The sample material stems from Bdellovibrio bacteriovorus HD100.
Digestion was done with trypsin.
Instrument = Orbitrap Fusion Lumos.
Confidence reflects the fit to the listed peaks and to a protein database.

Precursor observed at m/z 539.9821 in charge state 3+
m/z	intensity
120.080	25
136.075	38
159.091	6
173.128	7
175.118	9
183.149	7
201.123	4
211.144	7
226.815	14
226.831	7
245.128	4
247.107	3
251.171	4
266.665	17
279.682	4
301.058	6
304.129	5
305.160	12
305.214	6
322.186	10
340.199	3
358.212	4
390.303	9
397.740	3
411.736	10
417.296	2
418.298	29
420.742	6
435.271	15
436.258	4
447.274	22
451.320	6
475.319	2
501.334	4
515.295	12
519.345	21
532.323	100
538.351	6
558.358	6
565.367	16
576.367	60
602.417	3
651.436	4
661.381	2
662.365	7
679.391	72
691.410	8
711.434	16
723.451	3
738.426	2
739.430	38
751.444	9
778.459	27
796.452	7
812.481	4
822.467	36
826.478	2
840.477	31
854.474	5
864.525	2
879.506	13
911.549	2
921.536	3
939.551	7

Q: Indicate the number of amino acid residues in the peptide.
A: The peptide has 11 residues.

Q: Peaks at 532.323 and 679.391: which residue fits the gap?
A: The two peaks differ by 147.068; this matches phenylalanine (F), residue mass 147.068.

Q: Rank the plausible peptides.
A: [+304.2071]-LTGYTVFPIFR
Reliability: 99%

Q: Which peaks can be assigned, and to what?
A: y4 at 532.323; y5 at 679.391; b3 at 576.367; immonium Y at 136.075; b4 at 739.430; b5-H2O at 822.467; b5 at 840.477; b1 at 418.298; y6 at 778.459; immonium F at 120.080; b2 at 519.345; y4^2+ at 266.665; a4 at 711.434; y3 at 435.271; y7 at 879.506; y4-NH3 at 515.295; y2-NH3 at 305.160; y2 at 322.186; y1 at 175.118; a1 at 390.303; int. TV-CO at 173.128; int. PI at 211.144; int. PI-CO at 183.149; y5-NH3 at 662.365; b6 at 939.551; whole tag at 305.214; b3-H2O at 558.358; int. FPI at 358.212; b2-H2O at 501.334; a5 at 812.481; int. FP at 245.128; int. TV at 201.123; b6-H2O at 921.536; y5^2+ at 340.199; a6 at 911.549

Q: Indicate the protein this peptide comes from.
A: Outer membrane protein beta-barrel domain-containing protein (Bd3180, Q6MIH7), residues 121 to 131.

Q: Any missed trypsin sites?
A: None.